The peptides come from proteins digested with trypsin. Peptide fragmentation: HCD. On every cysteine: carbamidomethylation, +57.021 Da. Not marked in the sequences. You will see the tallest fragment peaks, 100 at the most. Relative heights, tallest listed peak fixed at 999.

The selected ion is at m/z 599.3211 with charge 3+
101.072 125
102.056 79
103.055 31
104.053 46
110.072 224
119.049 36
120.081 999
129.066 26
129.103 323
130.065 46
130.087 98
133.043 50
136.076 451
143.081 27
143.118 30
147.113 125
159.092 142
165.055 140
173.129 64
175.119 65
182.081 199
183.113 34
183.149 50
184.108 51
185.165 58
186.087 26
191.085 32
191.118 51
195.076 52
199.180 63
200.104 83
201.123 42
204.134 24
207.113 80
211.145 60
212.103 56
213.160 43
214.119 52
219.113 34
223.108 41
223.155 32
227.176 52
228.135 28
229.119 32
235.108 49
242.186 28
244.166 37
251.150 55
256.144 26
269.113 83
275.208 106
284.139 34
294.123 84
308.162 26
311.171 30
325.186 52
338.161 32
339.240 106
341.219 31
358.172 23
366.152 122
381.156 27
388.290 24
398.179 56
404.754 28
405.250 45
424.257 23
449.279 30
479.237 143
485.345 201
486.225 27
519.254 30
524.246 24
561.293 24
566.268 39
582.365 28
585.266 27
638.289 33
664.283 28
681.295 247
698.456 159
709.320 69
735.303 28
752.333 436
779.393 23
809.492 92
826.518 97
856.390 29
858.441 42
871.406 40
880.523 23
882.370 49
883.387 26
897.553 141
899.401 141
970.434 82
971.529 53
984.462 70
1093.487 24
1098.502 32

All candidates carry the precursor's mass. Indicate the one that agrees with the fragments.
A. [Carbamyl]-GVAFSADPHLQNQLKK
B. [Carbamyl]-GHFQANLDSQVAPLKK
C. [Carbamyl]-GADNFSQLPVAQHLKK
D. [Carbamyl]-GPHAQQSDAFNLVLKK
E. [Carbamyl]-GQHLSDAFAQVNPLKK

It's E: [Carbamyl]-GQHLSDAFAQVNPLKK. How many b and y ions does each candidate match? 4 for A, 4 for B, 3 for C, 3 for D and 16 for E.

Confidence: 0.99
Peaks accounted for:
147.113,y1 +K
275.208,y2 +K
388.290,y3 +L
485.345,y4 +P
698.456,y6 +VN
826.518,y7 +Q
897.553,y8 +A
449.279,y8++
366.152,b3 +[Carbamyl]-GQH
479.237,b4 +L
566.268,b5 +S
681.295,b6 +D
752.333,b7 +A
899.401,b8 +F
970.434,b9 +A
1098.502,b10 +Q
129.103,y1-H2O
130.087,y1-NH3
582.365,y5-NH3
341.219,y6-NH3++
809.492,y7-NH3
405.250,y7-NH3++
880.523,y8-NH3
735.303,b7-NH3
882.370,b8-NH3
338.161,a3
871.406,a8
173.129,int(LS-CO)
183.113,int(LS-H2O)
183.149,int(PL-CO)
184.108,int(NP-CO)
191.118,int(AF-CO)
200.104,int(AQ)
201.123,int(LS)
211.145,int(PL)
212.103,int(NP)
214.119,int(VN)
219.113,int(AF)
223.155,int(HL-CO)
228.135,int(QV)
242.186,int(LK)
251.150,int(HL)
311.171,int(VNP)
325.186,int(NPL)
339.240,int(PLK)
424.257,int(VNPL)
101.072,Imm-Q
110.072,Imm-H
120.081,Imm-F